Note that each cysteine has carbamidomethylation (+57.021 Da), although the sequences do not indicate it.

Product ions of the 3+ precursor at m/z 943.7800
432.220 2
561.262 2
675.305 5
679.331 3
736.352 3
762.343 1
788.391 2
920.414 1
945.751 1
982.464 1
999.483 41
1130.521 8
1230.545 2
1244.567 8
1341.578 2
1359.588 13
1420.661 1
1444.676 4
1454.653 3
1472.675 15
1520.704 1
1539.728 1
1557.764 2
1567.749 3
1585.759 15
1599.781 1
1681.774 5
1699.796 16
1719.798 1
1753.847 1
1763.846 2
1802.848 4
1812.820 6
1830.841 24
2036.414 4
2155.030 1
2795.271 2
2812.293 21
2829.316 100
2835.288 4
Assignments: 432.220: y3, 561.262: y4, 675.305: y5, 788.391: y6, 999.483: y8, 1130.521: y9, 1244.567: y10, 679.331: y11(2+), 1599.781: y13, 762.343: b6, 920.414: b8, 1230.545: b10, 1359.588: b11, 1472.675: b12, 1585.759: b13, 1699.796: b14, 1830.841: b15, 2155.030: b18, 982.464: y8-NH3, 1341.578: b11-H2O, 1454.653: b12-H2O, 1567.749: b13-H2O, 1681.774: b14-H2O, 1812.820: b15-H2O, 1444.676: a12, 1557.764: a13, 1802.848: a15, 2829.316: prec
ID: FN[Deamidated]KDQQSAFYEILNMPNLNEEQR
Estimated confidence: 35%
Also possible: FNKDQQ[Deamidated]SAFYEILNMPNLNEEQR (confidence 30%); FNKDQ[Deamidated]QSAFYEILNMPNLNEEQR (confidence 30%)
The doubt is over which residue is modified.
Observed mass: 2828.318 Da

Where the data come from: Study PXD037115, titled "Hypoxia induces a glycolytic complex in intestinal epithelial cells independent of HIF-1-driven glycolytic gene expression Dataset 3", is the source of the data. Sample organism: Homo sapiens. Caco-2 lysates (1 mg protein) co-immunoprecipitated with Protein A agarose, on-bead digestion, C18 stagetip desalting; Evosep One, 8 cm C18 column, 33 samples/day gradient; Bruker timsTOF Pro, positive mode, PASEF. Conditions of this sample: strain: Caco-2; material: cells. The digest was prepared with trypsin. Charge deconvolution was applied to those fragments whose charge was readable.